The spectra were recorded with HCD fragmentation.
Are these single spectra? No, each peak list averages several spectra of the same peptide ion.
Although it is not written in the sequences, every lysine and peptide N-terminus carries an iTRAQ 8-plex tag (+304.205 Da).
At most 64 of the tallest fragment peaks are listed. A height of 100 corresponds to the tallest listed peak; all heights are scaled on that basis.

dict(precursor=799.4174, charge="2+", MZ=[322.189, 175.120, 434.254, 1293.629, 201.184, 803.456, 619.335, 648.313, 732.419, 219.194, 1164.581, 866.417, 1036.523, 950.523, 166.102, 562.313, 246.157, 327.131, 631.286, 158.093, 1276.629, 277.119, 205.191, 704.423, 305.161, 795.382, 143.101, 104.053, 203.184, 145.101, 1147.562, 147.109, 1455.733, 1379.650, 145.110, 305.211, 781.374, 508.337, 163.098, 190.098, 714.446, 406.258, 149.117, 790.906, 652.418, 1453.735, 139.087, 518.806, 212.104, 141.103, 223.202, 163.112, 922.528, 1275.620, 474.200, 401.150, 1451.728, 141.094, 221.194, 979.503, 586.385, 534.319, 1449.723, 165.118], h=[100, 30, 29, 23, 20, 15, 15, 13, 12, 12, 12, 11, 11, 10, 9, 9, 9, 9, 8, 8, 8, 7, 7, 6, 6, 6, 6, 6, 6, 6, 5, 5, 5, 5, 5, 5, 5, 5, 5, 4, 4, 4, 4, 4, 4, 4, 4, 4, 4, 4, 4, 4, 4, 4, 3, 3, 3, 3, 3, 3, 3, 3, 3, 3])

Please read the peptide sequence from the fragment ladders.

Precursor record: m/z 799.4174 | charge 2+ | neutral mass 1596.820 Da.

y ladder, read from the C-terminal end, beginning with water plus a proton (19.018):
y1 175.120: +156.102 = R
y2 322.189: +147.069 = F
y? 648.313: +326.124 = possibly Y + Y
y? 795.382: +147.069 = F
y? 866.417: +71.035 = A
y? 979.503: +113.086 = L/I
y? 1036.523: +57.020 = G
y? 1164.581: +128.058 = Q
Difference between MH+ and the last y ion: 433.25 = E with the terminal +304.21

Reading the b ions from the N-terminus, with a proton (1.007) as the start:
b1 434.254: +433.247 = E with the terminal +304.21
b2 562.313: +128.059 = Q
b3 619.335: +57.022 = G
b4 732.419: +113.084 = L/I
b5 803.456: +71.037 = A
b6 950.523: +147.067 = F
b? 1276.629: +326.106 = a gap, not read here
Step from the final b ion to the whole peptide (MH+ - H2O): 303.19 = a gap that may be F + R (this step gives no order)

These steps get as far as EQGLAF[gap 326.106]FR, leaving the gaps open. Mass does not tell L from I, so L stands for either.

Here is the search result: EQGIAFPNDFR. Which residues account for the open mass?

326.106 Da is PND, whose residues add up to 326.123.
Whole peptide: calculated 1596.820 Da, measured 1596.820.

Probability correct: 0.99
Ions assigned:
- 158.09: y1-NH3
- 175.12: y1
- 212.10: int(PN)
- 305.16: y2-NH3
- 305.21: intact tag
- 322.19: y2
- 327.13: int(PND)
- 406.26: a1
- 434.25: b1
- 474.20: int(FPND)
- 534.32: a2
- 562.31: b2
- 619.34: b3
- 631.29: y5-NH3
- 648.31: y5
- 704.42: a4
- 732.42: b4
- 790.91: p-NH3++
- 795.38: y6
- 803.46: b5
- 866.42: y7
- 922.53: a6
- 950.52: b6
- 979.50: y8
- 1036.52: y9
- 1147.56: y10-NH3
- 1164.58: y10
- 1276.63: b9